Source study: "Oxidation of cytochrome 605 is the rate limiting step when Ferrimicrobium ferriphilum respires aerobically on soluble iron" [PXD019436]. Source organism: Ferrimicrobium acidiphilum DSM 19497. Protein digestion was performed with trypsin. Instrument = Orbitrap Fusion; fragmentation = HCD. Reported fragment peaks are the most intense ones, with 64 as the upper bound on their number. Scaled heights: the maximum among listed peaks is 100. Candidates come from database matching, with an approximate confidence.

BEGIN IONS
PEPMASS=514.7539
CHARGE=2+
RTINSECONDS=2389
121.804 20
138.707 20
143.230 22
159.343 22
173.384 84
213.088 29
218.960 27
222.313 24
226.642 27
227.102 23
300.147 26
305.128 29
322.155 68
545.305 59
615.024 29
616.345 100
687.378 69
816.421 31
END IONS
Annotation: 545.305 y(5) | 616.345 y(6) +A | 687.378 y(7) +A | 816.421 y(8) +E | 213.088 b(2) +DP | 227.102 int PE
Putative IDs:
- DPEAAVEAAR - good
PTMs: none; Precursor mass error: -0.2 ppm; Share of listed intensity explained: 44%; Bonds covered: 4 of 9; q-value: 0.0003; Protein's organism: Ferrimicrobium acidiphilum; Order not fixed by the main ion series: D1-P2, V6-R10